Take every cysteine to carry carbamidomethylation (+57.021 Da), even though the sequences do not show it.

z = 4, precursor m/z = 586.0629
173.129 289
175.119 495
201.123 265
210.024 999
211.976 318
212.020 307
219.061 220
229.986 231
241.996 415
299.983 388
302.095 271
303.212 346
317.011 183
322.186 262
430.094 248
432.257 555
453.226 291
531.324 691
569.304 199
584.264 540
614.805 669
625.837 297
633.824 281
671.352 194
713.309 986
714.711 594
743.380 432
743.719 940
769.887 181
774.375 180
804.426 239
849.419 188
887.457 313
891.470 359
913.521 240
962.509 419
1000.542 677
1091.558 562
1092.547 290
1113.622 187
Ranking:
1) LSSSQRDILLHEASCIVEKR (0.99)
Modified residues: only the fixed ones | Elemental formula: C98H169N31O33S | Calculated mass: 2340.2220 Da | Precursor mass error: +0.2 ppm | Matched intensity: 53% | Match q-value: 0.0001 | Order not shown by the fragments: S3-D7
Peak labels: y1+ = 175.119, y2+ = 303.212, y3+ = 432.257, y4+ = 531.324, y6+ = 804.426, y7+ = 891.470, y8+ = 962.509, y9+ = 1091.558, y10++ = 614.805, y11++ = 671.352, y19+++ = 743.380, b2+ = 201.123, b7+ = 774.375, b8+ = 887.457, b9+ = 1000.542, b10+ = 1113.622, b11++ = 625.837, b15++ = 849.419, a2+ = 173.129, y19+++ isotope = 743.719

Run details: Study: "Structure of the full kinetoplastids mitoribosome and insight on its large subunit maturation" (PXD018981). Species in the dataset: Leishmania tarentolae and Trypanosoma cruzi cruzi. Digested with trypsin. Measured on Q Exactive.